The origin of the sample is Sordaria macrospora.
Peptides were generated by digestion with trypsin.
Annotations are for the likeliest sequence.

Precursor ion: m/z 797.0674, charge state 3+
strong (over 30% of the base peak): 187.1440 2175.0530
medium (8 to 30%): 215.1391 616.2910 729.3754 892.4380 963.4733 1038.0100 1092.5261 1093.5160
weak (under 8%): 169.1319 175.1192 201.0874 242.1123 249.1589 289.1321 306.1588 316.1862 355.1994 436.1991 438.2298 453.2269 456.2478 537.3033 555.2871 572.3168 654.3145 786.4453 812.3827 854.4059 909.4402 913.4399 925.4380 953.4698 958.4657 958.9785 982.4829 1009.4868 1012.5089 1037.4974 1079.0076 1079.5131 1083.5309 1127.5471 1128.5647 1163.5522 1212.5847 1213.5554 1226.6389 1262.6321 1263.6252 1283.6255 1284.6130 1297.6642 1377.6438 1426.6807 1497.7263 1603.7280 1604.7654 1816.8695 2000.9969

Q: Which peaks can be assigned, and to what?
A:
2175.0530  y19
187.1440  a2
892.4380  y6
963.4733  y7
215.1391  b2
616.2910  y4
729.3754  y5
1092.5261  y8
1163.5522  y9
453.2269  y3
1263.6252  y10 isotope
1816.8695  y15
1262.6321  y10
1603.7280  y13
175.1192  y1
1037.4974  y18++
1079.5131  y19-NH3++
1377.6438  y11
316.1862  b3
306.1588  y2
958.4657  y16++
201.0874  int AE
1297.6642  b13
786.4453  b8
1079.0076  y19-H2O++
1226.6389  b12
555.2871  b11-H2O++
355.1994  b4-H2O
456.2478  b5-H2O
436.1991  y3-NH3
289.1321  y2-NH3

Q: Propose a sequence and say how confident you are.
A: TLTGTVGRPEDVAEAYLYFMR
Probability: 99%
Other contenders: none

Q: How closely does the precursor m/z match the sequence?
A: A theoretical m/z of 797.0667 puts the error at +0.8 ppm.

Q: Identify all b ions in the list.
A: b2, b3, b8, b12 and b13.

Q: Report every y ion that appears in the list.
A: y1, y2, y3, y4, y5, y6, y7, y8, y9, y10, y11, y13, y15, y16, y18 and y19.